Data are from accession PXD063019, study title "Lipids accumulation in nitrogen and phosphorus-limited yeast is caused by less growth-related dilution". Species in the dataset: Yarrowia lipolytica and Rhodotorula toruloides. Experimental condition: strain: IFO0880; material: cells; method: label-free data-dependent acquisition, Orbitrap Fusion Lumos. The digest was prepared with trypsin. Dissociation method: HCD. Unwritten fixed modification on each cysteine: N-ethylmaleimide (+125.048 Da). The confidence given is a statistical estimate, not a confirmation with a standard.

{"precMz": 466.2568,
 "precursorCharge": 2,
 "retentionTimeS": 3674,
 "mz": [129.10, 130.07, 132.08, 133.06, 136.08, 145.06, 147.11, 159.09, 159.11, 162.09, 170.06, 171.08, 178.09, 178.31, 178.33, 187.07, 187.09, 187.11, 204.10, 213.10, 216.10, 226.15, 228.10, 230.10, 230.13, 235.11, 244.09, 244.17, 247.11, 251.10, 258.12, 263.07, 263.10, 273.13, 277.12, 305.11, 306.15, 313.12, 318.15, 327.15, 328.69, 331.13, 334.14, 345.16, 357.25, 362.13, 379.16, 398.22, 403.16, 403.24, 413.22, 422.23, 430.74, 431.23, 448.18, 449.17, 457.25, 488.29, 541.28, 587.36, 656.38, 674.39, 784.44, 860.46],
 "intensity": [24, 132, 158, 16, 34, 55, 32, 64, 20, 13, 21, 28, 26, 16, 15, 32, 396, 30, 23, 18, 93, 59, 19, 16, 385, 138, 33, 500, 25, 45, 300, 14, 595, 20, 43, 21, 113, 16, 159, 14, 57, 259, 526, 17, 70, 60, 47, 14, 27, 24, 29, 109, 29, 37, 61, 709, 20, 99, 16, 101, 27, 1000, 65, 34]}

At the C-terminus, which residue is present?
That is lysine (K).

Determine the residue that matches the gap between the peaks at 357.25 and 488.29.
The distance between the peaks is 131.04, which fits the residue mass of methionine (M), 131.04.

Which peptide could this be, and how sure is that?
AWSVMLPK (confidence 99%)

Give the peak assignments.
y1 (147.11) | y2 (244.17) | y3 (357.25) | y4 (488.29) | y5 (587.36) | y6 (674.39) | y7 (860.46) | y7++ (430.74) | b2 (258.12) | b3 (345.16) | y1-H2O (129.10) | y2-H2O (226.15) | y6-H2O (656.38) | y6-H2O++ (328.69) | y7-NH3++ (422.23) | b3-H2O (327.15) | a2 (230.13) | parent-H2O++ (457.25) | internal SVM (318.15) | internal SVML (431.23) | imm(W) (159.09)

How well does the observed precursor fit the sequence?
The deviation from the calculated m/z of 466.2571 is -0.7 ppm.

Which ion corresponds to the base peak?
m/z 674.39 is due to y6, that is, the last 6 residues (SVMLPK), charge 1+.

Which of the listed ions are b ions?
b2 and b3.

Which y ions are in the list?
y1, y2, y3, y4, y5, y6 and y7.